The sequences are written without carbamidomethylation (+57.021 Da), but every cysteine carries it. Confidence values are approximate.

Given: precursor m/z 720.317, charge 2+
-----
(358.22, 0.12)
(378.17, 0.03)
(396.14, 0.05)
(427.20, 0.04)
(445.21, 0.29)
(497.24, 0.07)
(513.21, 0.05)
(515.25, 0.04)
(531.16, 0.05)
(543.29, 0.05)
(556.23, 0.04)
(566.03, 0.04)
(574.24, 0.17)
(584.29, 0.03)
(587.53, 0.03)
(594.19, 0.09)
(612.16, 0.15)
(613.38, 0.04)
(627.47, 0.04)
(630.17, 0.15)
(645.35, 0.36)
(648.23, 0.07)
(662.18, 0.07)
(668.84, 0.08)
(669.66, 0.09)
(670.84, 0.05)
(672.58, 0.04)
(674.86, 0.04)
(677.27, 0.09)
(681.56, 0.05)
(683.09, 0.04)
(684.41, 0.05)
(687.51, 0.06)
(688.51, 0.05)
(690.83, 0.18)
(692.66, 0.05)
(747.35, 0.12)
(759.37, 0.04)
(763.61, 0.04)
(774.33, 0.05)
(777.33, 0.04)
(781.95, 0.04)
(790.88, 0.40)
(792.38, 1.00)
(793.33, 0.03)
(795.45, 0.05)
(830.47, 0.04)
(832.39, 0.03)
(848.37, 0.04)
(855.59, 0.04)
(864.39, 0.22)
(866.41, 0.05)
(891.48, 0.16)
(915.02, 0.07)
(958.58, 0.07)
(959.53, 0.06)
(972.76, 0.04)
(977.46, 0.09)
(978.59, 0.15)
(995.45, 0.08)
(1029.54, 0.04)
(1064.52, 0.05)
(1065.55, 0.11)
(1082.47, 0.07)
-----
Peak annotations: 358.22 [y4]; 445.21 [y5 +S]; 574.24 [y6 +E]; 645.35 [y7 +A]; 792.38 [y8 +F]; 891.48 [y9 +V]; 978.59 [y10 +S]; 1065.55 [y11 +S]; 648.23 [b7]; 795.45 [b8 +F]; 866.41 [b9 +A]; 995.45 [b10 +E]; 1082.47 [b11 +S]; 427.20 [y5-H2O]; 774.33 [y8-H2O]; 531.16 [b6-H2O]; 630.17 [b7-H2O]; 777.33 [b8-H2O]; 848.37 [b9-H2O]; 977.46 [b10-H2O]; 1064.52 [b11-H2O]; 793.33 [y8 13C]
Candidate: (fo)-DSGSSSVFAESPGGK (long shot, 30%) / DSGS(fo)SSVFAESPGGK (long shot, 25%) / DS(fo)GSSSVFAESPGGK (long shot, 25%) / DSGSS(fo)SVFAESPGGK (long shot, 5%)
The peaks do not settle the modification site.

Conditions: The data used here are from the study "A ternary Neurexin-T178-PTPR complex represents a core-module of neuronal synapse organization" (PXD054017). Species in the dataset: Mus musculus and Rattus norvegicus. Sample details: material: brain membrane fraction; treatment: affinity purification with anti-NRX1A; method: Orbitrap Elite, CID top10. The protease here was trypsin. For these spectra the fragmentation method was CID. MS2 resolution: low (0.5 m/z tolerance).